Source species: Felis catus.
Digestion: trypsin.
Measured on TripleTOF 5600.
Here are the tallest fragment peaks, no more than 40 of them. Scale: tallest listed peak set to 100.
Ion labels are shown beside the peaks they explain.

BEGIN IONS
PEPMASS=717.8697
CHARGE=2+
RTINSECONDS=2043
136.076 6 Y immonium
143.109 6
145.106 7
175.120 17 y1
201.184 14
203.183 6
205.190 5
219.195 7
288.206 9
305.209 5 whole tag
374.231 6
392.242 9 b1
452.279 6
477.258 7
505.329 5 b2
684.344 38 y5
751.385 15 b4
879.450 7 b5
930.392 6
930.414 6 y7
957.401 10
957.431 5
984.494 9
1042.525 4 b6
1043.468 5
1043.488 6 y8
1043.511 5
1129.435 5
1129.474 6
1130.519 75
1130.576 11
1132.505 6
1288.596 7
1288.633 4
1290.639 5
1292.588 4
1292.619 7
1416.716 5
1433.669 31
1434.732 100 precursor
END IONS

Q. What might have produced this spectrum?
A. [iTRAQ8plex]-SLMDQYFAR (confidence 99%)